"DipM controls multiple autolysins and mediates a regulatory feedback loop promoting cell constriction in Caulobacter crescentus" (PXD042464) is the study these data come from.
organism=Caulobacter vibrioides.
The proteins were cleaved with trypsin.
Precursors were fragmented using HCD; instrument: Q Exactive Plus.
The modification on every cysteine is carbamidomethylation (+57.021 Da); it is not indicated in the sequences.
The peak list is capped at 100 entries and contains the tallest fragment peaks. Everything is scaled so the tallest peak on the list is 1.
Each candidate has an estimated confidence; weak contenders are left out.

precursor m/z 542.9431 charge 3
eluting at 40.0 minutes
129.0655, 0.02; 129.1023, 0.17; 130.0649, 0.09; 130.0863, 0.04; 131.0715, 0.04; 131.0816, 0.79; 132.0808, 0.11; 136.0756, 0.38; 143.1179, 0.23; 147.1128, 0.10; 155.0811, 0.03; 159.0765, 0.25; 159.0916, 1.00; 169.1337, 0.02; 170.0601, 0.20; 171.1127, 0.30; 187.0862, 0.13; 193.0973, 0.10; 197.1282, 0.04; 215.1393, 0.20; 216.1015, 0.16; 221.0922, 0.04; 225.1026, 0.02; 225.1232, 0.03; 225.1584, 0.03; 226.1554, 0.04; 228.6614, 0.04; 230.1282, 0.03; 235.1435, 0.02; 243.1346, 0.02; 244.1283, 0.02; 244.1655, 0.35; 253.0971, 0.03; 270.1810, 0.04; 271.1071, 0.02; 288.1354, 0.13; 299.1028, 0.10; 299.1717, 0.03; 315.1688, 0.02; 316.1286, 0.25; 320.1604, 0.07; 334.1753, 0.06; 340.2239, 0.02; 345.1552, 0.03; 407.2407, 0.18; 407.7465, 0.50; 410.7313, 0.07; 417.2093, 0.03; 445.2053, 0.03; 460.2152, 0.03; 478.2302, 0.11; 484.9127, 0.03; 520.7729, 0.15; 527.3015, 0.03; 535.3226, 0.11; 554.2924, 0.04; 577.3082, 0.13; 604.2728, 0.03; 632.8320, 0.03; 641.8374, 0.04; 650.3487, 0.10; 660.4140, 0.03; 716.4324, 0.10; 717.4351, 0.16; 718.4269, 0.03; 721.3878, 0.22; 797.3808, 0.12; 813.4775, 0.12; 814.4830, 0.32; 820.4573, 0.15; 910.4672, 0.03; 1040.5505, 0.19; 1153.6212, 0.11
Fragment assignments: [(147.1128, "y1 +K"), (244.1655, "y2 +P"), (535.3226, "y4 +KY"), (650.3487, "y5 +D"), (721.3878, "y6 +A"), (820.4573, "y7 +V"), (410.7313, "y7²⁺"), (1040.5505, "y9 +GY"), (520.7729, "y9²⁺"), (1153.6212, "y10 +I"), (641.8374, "y11²⁺ +E"), (159.0765, "b2 +SA"), (345.1552, "b3 +W"), (129.1023, "y1-H2O"), (130.0863, "y1-NH3"), (226.1554, "y2-H2O"), (632.8320, "y11-H2O²⁺"), (131.0816, "a2"), (143.1179, "internal-IG-CO"), (171.1127, "internal-IG"), (193.0973, "internal-GY-CO"), (215.1393, "internal-EI-CO"), (221.0922, "internal-GY"), (225.1232, "internal-EI-H2O"), (243.1346, "internal-EI"), (244.1283, "internal-DK"), (288.1354, "internal-WE-CO"), (315.1688, "internal-ADK"), (316.1286, "internal-WE"), (320.1604, "internal-GYV"), (334.1753, "internal-IGY"), (478.2302, "internal-ADKY"), (136.0756, "imm(Y)"), (159.0916, "imm(W)")]
Rank 1: SAWEIGYVADKYPK
Reliability: 0.99
Close rivals: none close
Mods: none
Chemical formula: C77H111N17O22
Theoretical neutral mass: 1625.8090 Da
Mass error: -0.9 ppm
Share of listed intensity explained: 65%
From protein: Peptide chain release factor 3 (prfC, A0A0H3C769)
Protein's organism: Caulobacter vibrioides
Residues the ladder does not order: S1-A2, G6-Y7, K11-Y12